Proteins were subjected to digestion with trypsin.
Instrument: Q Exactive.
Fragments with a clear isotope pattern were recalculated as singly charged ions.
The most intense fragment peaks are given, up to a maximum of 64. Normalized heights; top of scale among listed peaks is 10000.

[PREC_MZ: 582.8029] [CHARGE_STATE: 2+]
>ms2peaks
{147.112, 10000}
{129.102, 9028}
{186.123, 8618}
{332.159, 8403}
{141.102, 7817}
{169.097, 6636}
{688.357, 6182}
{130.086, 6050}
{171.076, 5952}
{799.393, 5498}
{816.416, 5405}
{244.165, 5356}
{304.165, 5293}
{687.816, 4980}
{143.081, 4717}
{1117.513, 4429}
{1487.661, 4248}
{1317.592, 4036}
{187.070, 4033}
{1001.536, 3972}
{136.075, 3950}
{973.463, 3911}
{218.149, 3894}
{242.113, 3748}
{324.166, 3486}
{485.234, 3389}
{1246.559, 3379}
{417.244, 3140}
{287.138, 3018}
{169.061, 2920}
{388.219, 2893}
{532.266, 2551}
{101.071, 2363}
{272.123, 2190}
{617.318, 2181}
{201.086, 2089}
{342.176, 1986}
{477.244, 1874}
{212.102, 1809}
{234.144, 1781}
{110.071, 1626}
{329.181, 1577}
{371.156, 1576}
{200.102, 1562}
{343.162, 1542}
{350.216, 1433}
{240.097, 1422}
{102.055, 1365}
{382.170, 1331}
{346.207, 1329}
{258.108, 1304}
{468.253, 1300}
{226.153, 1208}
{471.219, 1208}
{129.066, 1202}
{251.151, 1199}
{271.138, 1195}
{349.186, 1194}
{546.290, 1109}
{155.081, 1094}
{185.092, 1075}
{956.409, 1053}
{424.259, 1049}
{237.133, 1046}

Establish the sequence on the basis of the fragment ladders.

Precursor m/z 582.8029, charge 2+, neutral mass 1163.591 Da.

y ions, from the C-terminus, starting at water plus a proton (19.018):
y1 147.112: +128.094 = K
y2 218.149: +71.037 = A
y3 346.207: +128.058 = Q
y4 417.244: +71.037 = A
y5 546.290: +129.046 = E
y6 617.318: +71.028 = A
y7 688.357: +71.039 = A
y8 816.416: +128.059 = Q
y9 1001.536: +185.120 = K(+57.02)
From the final y ion to the full peptide (MH+): 163.06 = Y

Reading the b ions from the N-terminus, with a proton (1.007) as the start:
b(n) 349.186: +348.179 = residues not identified by this step
b(n) 477.244: +128.058 = Q

It matches YK[Carbamidomethyl]QAAEAQAK, which is 1163.593 Da by calculation.

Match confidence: 0.90
Fragment matches:
  101.071 Imm-Q
  102.055 Imm-E
  129.102 y1-H2O+
  130.086 y1-NH3+
  136.075 Imm-Y
  147.112 y1+
  218.149 y2+
  271.138 QAA internal
  272.123 AAE internal
  329.181 y3-NH3+
  332.159 b2-NH3+
  343.162 AAEA internal
  346.207 y3+
  349.186 b2+
  417.244 y4+
  477.244 b3+
  546.290 y5+
  617.318 y6+
  688.357 y7+
  799.393 y8-NH3+
  816.416 y8+
  1001.536 y9+